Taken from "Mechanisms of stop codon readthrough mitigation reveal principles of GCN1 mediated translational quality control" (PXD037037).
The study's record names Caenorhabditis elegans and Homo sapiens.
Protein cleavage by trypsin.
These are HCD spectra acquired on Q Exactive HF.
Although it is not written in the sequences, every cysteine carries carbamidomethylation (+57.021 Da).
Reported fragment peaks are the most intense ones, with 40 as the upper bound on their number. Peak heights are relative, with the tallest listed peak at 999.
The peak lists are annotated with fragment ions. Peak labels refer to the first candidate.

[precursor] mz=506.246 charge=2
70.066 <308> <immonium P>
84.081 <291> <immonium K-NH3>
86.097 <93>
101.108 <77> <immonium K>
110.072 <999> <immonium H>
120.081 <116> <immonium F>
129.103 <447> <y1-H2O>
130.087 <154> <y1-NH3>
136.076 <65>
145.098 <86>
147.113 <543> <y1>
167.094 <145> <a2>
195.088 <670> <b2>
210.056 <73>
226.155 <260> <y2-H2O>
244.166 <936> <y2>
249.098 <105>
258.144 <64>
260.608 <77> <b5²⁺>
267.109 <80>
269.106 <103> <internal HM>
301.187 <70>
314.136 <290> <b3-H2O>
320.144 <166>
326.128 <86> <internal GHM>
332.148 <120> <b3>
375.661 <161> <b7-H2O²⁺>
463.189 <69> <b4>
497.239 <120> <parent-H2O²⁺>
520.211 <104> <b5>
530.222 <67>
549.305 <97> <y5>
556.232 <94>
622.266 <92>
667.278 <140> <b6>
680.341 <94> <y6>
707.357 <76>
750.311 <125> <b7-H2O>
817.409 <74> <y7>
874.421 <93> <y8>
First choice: HGHMGFTPK - firm, 99%
Mods: none; Chemical formula: C45H66N14O11S; Bond coverage: 8 of 8; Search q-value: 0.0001; Protein: Large ribosomal subunit protein uL3 (rpl-3, P50880); Residues: 11-19; Protein's organism: Caenorhabditis elegans; Measured neutral mass: 1010.477 Da; Residues whose order the peaks leave open: none